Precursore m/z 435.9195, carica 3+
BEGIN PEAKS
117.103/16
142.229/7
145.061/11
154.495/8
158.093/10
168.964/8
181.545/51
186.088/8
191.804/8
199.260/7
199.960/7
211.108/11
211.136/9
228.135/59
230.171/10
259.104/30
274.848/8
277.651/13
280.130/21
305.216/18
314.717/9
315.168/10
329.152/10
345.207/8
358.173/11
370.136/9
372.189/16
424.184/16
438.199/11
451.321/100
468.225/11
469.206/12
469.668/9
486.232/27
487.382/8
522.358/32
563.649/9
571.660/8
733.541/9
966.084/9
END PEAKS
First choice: VQSGNINAAK[+304.2071]
P(correct): 99%
Elemental formula: C49[13C]7H97N15[15N]2O18; Bonds covered: 6 of 9; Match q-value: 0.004; Residues whose order the peaks leave open: V1-Q2, I6-A8
Marked peaks:
BEGIN PEAKS
117.103/16 (?)
142.229/7 (?)
145.061/11 (internal-SG)
154.495/8 (?)
158.093/10 (internal-NA-28)
168.964/8 (?)
181.545/51 (?)
186.088/8 (internal-NA)
191.804/8 (?)
199.260/7 (?)
199.960/7 (?)
211.108/11 (b2-17)
211.136/9 (?)
228.135/59 (b2)
230.171/10 (?)
259.104/30 (internal-SGN)
274.848/8 (?)
277.651/13 (?)
280.130/21 (?)
305.216/18 (intact tag)
314.717/9 (?)
315.168/10 (b3)
329.152/10 (?)
345.207/8 (?)
358.173/11 (?)
370.136/9 (?)
372.189/16 (b4)
424.184/16 (?)
438.199/11 (?)
451.321/100 (y1)
468.225/11 (b5-18)
469.206/12 (b5-17)
469.668/9 (?)
486.232/27 (b5)
487.382/8 (?)
522.358/32 (y2)
563.649/9 (?)
571.660/8 (?)
733.541/9 (?)
966.084/9 (?)
END PEAKS

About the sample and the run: The sample was prepared from Mus musculus. Experimental condition: strain: Ts65Dn x B6C3F1 offspring; material: cerebral cortex synaptic fraction; extract: Triton-insoluble synaptic fraction. Peptides were generated by digestion with trypsin. Data acquired on Orbitrap Fusion.